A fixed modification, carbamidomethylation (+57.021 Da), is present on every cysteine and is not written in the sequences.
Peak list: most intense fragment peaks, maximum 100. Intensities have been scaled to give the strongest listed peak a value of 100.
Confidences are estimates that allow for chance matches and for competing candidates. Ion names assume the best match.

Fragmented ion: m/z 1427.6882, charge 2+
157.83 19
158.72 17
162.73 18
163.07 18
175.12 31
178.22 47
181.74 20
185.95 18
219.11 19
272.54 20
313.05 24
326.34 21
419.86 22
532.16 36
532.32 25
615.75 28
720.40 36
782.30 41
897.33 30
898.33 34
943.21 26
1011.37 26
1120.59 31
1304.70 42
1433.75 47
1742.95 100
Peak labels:
175.12,y1
532.32,y4
720.40,y6
1120.59,y10
1304.70,y12
1433.75,y13
1742.95,y16
532.16,b4
782.30,b6
897.33,b7
1011.37,b8
898.33,b7 isotope
Sequence: DWDDLHDNTPVIEAITGEITSPLFR (very likely)
Elemental formula: C127H192N32O43
Theoretical neutral mass: 2853.3821 Da
Mass error: -7.1 ppm
Share of listed intensity explained: 60%
Bonds covered: 11 of 24
Residues the ladder does not order: D1-D4, L5-H6, P10-I12, A14-I15, T16-I19, T20-S21, P22-F24

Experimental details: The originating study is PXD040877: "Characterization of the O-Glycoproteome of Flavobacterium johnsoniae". The biological material was derived from Flavobacterium johnsoniae UW101. Conditions of this sample: strain: UW101; material: soluble fraction; extract: SDS-PAGE gel bands, trypsin digest. enzyme=trypsin. Instrument of acquisition: Orbitrap Fusion Lumos.